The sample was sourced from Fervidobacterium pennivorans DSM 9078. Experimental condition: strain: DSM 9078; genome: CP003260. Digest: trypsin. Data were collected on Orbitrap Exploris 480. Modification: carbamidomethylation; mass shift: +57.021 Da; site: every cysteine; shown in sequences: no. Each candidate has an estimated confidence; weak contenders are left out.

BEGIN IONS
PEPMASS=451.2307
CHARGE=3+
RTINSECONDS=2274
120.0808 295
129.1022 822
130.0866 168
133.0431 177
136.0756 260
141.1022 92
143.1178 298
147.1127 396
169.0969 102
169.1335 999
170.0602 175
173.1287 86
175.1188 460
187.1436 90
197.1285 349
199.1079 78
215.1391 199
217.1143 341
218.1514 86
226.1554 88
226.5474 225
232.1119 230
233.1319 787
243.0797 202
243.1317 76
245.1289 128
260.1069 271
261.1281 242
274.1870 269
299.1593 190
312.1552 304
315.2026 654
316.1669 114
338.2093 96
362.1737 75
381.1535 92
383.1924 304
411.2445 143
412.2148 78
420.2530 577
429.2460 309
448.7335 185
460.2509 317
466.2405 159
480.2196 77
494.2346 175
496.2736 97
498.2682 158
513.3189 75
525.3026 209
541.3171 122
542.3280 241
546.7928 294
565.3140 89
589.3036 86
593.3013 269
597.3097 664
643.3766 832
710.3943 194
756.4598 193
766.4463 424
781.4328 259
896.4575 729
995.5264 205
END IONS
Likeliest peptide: VCPVN(+0.98)AIHGEVR
Confidence: firm, 99%
Not ruled out: n/a
Modified residues: deamidation on N5; Bonds covered: 9 of 11; Protein match: NADH:ubiquinone oxidoreductase, NADH-binding (51 kD) subunit (Ferpe_1118, H9UCH6); Observed mass: 1350.670 Da
Peak labels:
  133.0431 imm(C(cam))
  175.1188 y1
  232.1119 a2
  260.1069 b2
  274.1870 y2
  299.1593 y5(2+)
  312.1552 internal-PVN(+0.98)
  383.1924 internal-PVN(+0.98)A
  448.7335 y8(2+)
  460.2509 y4
  496.2736 internal-PVN(+0.98)AI
  498.2682 y9(2+)
  546.7928 y10(2+)
  597.3097 y5
  710.3943 y6
  781.4328 y7
  896.4575 y8
  995.5264 y9